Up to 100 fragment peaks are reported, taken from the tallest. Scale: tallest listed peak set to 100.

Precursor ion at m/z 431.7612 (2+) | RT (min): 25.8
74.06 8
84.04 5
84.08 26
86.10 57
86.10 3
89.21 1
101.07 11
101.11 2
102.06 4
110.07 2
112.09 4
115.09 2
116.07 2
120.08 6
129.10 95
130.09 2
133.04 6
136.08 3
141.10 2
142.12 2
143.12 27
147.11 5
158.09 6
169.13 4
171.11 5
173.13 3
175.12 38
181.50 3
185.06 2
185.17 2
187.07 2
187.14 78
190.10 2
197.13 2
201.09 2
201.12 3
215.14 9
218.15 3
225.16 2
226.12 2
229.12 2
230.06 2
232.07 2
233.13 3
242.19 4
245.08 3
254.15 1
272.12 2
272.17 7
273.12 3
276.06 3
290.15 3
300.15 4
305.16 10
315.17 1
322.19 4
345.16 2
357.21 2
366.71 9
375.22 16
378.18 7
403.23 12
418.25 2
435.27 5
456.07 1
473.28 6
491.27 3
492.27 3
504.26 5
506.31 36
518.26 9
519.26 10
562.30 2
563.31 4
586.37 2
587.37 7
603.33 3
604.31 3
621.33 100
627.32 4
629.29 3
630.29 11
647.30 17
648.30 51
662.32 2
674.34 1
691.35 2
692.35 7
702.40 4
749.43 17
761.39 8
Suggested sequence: LKDALFR
Confidence in the match: 0.99
Modified residues: none; Monoisotopic mass: 861.5072 Da; Matched intensity: 41%; Bond coverage: 6 of 6; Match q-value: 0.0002; Protein's organism: Toxoplasma gondii
Labelled peaks:
| m/z | ion |
|---|---|
| 84.08 | imm. K-17 |
| 86.10 | imm. L/I |
| 101.11 | imm. K |
| 112.09 | imm. R-17 |
| 120.08 | imm. F |
| 158.09 | y1-17 |
| 175.12 | y1 |
| 225.16 | b2-17 |
| 242.19 | b2 |
| 300.15 | int. DAL |
| 305.16 | y2-17 |
| 315.17 | int. KDA |
| 322.19 | y2 |
| 357.21 | b3 |
| 366.71 | y6-17^2 |
| 375.22 | y6^2 |
| 418.25 | y3-17 |
| 435.27 | y3 |
| 506.31 | y4 |
| 604.31 | y5-17 |
| 621.33 | y5 |
| 749.43 | y6 |

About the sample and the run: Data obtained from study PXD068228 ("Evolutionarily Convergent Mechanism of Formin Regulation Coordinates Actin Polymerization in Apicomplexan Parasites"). This one is from Toxoplasma gondii ME49. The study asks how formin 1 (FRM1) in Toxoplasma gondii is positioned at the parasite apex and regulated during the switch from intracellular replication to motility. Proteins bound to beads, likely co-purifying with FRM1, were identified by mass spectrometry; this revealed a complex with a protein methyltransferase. Sample conditions: strain: ME49; extract: in-gel tryptic digest. The peptides result from digestion with trypsin. The spectra were recorded on Orbitrap Eclipse.